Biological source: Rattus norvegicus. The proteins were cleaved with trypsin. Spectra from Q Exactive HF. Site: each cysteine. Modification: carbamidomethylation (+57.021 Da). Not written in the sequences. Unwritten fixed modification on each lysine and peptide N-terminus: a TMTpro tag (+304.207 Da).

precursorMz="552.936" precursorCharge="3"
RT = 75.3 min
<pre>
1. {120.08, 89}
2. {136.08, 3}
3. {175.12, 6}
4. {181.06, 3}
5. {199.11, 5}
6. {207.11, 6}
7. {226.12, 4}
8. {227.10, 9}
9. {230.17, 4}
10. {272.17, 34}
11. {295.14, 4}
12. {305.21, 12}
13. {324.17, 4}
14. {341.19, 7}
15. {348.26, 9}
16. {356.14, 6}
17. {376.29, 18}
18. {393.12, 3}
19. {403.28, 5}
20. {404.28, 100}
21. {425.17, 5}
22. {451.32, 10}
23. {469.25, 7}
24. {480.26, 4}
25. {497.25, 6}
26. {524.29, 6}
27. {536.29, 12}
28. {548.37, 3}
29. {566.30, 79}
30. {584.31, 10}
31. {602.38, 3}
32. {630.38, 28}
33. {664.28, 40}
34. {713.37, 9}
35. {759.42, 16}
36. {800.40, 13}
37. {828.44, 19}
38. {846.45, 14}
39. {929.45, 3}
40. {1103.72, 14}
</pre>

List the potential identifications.
VPEESFPQS(+79.97)PR (confident, 99%)

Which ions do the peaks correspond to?
- 120.08: imm(F)
- 175.12: y1+
- 199.11: int PE-CO
- 226.12: int PQ
- 227.10: int PE
- 272.17: y2+
- 305.21: tag ion
- 341.19: y3-H3PO4+
- 356.14: int PEE
- 376.29: a1+
- 393.12: int PQS(+79.97)
- 404.28: b1+
- 469.25: y4-H3PO4+
- 566.30: y5-H3PO4+
- 602.38: a3+
- 630.38: b3+
- 664.28: y5+
- 713.37: y6-H3PO4+
- 759.42: b4+
- 800.40: y7-H3PO4+
- 828.44: b5-H2O+
- 846.45: b5+
- 929.45: y8-H3PO4+

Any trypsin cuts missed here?
Zero.